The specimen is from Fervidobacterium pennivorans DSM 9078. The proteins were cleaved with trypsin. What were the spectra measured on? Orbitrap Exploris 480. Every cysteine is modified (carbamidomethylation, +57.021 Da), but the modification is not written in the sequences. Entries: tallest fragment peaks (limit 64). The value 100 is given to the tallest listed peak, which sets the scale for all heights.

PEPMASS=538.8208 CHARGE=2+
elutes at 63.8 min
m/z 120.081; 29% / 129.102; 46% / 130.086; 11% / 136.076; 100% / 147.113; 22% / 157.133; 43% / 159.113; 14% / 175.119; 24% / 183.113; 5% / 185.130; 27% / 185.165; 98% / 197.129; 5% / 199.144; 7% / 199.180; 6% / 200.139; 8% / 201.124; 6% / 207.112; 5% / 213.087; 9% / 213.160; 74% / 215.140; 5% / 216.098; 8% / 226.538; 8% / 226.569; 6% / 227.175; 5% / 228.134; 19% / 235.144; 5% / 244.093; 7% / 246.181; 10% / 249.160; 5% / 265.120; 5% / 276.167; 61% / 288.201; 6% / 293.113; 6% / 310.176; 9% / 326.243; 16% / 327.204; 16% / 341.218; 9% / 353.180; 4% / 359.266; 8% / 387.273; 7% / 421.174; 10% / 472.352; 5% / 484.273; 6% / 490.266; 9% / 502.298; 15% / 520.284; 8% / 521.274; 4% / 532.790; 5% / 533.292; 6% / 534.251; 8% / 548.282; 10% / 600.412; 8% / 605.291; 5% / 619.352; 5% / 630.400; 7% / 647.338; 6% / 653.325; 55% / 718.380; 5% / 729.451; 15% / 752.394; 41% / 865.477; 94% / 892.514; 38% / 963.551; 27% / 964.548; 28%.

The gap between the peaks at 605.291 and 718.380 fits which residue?
Gap 113.089: leucine or isoleucine (L/I), residue mass 113.084.

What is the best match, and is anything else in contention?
{"IAYEQLLVK": "99%"}

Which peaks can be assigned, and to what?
{"y1-H2O": 129.10, "y1-NH3": 130.09, "immonium Y": 136.08, "y1": 147.11, "a2": 157.13, "b2": 185.13, "y2": 246.18, "y3": 359.27, "int. YEQ": 421.17, "y4": 472.35, "y5": 600.41, "b5": 605.29, "b6": 718.38, "y6": 729.45, "y7": 892.51, "y8": 963.55}
Looks chimeric with: IVLVYVDTR, charge 2, m/z 539.32; its peaks: y1 175.12, b2 213.16, y2 276.17, b3 326.24, y4 490.27, y5 653.33, y6 752.39, y7 865.48, y8 964.55